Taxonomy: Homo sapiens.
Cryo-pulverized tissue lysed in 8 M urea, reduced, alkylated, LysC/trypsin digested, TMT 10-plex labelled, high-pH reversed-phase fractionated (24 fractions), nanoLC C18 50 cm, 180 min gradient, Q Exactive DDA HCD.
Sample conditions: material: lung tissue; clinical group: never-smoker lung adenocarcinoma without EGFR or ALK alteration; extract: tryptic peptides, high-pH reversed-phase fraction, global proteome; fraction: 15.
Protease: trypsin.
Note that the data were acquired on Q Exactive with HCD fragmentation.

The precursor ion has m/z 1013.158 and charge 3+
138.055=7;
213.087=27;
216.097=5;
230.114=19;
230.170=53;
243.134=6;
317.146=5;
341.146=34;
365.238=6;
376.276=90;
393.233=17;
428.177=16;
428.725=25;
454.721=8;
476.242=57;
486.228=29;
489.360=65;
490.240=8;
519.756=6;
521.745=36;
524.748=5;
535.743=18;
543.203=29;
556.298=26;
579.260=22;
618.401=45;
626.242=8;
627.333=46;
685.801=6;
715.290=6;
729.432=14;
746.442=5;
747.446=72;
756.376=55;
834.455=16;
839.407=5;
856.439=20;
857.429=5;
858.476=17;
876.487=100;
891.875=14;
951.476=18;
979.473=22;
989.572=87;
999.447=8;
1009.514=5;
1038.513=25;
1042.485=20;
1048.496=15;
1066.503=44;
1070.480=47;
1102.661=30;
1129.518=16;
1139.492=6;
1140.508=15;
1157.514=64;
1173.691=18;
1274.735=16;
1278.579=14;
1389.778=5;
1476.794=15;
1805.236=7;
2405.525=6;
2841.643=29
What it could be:
1. [TMT6plex]-YYAEM[Oxidation]C[Carbamidomethyl]ASPDQSDTALLEEELK[TMT6plex], fairly confident
Modifications: a TMT 6/10/11-plex tag on the N-terminus, oxidation on M5, carbamidomethylation on C6 and a TMT 6/10/11-plex tag on K22 | Molecular formula: C125[13C]8H207N27[15N]2O47S2 | Share of listed intensity explained: 64% | Backbone bonds with an ion: 15 of 21 | Source protein: Glucose 1,6-bisphosphate synthase (PGM2L1, Q6PCE3) | Measured neutral mass: 3036.452 Da
What each peak is: 876.487 is y5 | 376.276 is y1 | 989.572 is y6 | 747.446 is y4 | 489.360 is y2 | 1157.514 is b8-CH4SO | 756.376 is b4 | 230.170 is whole tag | 1070.480 is b7-CH4SO | 627.333 is b3 | 618.401 is y3 | 341.146 is PDQ internal | 1102.661 is y7 | 543.203 is PDQSD internal | 213.087 is PD internal | 556.298 is b2 | 1173.691 is y8 | 858.476 is y5-H2O | 393.233 is b1 | 428.177 is SPDQ internal | 1274.735 is y9 | 1476.794 is y11 | 729.432 is y4-H2O | 999.447 is b6-CH4SO | 365.238 is a1 | 243.134 is LE internal | 1389.778 is y10 | 839.407 is b5-CH4SO | 216.097 is QS internal